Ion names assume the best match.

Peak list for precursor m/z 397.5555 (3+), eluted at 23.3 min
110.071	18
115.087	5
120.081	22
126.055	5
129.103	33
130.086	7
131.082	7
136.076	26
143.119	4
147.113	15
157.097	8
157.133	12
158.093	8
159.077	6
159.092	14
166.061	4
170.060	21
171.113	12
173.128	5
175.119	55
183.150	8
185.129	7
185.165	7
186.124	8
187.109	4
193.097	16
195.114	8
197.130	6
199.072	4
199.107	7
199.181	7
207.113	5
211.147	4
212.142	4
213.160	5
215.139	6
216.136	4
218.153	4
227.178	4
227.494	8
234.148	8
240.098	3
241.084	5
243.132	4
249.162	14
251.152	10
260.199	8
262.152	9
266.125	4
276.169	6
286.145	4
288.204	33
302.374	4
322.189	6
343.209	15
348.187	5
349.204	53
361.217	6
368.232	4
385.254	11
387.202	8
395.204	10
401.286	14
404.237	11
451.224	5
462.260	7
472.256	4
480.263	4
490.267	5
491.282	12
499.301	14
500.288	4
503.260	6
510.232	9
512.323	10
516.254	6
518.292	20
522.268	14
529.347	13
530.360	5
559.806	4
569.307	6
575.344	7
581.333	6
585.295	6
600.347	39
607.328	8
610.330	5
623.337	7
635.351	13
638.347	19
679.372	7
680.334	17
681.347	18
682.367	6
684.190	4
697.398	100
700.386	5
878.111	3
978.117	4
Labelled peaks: 175.119 [y(1)], 288.204 [y(2)], 401.286 [y(3)], 529.347 [y(4)], 276.169 [b(2)], 404.237 [b(3)], 158.093 [y(1)-NH3], 512.323 [y(4)-NH3], 387.202 [b(3)-NH3], 516.254 [b(4)-NH3], 120.081 [imm(F)]
Rank 1: KFQEEQLLR
Confidence: secure, 99%
Chemical formula: C53H87N15O16; Monoisotopic mass: 1189.6455 Da; Backbone bonds with an ion: 6 of 8; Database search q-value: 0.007; Protein match: Trichohyalin (TCHH, A0A3Q1LZM5); Protein's organism: Bos taurus; Observed mass: 1189.645 Da

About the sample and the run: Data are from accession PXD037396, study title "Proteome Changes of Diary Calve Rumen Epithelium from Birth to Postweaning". The analysed material came from Bos taurus. Conditions of this sample: strain: Holstein; material: rumen epithelium. The enzyme used for digestion was trypsin. The instrument was Q Exactive HF, and the fragmentation method was HCD.